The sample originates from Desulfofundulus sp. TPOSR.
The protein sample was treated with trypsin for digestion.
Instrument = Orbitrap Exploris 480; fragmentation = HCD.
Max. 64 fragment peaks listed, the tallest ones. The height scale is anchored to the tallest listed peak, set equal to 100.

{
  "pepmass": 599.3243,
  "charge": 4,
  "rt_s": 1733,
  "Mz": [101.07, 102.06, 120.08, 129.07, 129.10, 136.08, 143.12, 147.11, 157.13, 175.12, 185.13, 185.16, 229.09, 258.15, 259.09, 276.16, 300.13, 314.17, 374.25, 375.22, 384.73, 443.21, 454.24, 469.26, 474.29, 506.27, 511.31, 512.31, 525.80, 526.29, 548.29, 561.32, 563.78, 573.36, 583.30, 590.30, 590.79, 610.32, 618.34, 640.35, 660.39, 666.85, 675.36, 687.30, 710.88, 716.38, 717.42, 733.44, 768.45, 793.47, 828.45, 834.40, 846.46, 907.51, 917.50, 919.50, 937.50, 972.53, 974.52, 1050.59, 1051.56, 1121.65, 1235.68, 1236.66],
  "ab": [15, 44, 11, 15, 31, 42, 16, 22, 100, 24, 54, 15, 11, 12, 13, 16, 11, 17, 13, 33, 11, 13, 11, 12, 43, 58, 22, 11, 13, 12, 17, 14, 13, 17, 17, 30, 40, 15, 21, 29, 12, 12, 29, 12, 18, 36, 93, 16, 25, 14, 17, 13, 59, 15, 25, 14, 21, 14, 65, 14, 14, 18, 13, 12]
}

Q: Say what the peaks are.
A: a(2) (157.13); y(7) (717.42); y(10) (974.52); y(8) (846.46); b(2) (185.13); immonium E (102.06); y(4) (474.29); y(3) (375.22); y(1)-H2O (129.10); b(12)(2+) (675.36); y(9) (917.50); y(1) (147.11); b(8) (937.50); b(11)(2+) (618.34); b(13)(2+) (710.88); b(3) (314.17); y(8)-H2O (828.45); y(5) (573.36); y(2) (276.16); immonium Q (101.07); internal AG (129.07); b(21)-NH3(2+) (1051.56); b(10)(2+) (561.32); b(8)-H2O (919.50); b(9) (1050.59); b(11) (1235.68); internal EE (259.09); b(4) (443.21); b(9)(2+) (525.80); b(8)(2+) (469.26); y(2)-H2O (258.15); y(6) (660.39); b(12)-NH3(2+) (666.85); internal NN (229.09); internal ANN (300.13)

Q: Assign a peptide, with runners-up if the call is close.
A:
#1 ALEEPLRQIANNAGAEGSVVVEK: high, 99%

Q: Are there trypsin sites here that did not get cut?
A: After R7; 1 in total.

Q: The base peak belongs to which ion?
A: m/z 157.13 = a(2); the first 2 residues (AL), charge 1+, minus CO.

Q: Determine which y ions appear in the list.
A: y1, y2, y3, y4, y5, y6, y7, y8, y9 and y10.

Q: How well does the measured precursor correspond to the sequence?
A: The mass error is +5.4 ppm, as the calculated m/z is 599.3210.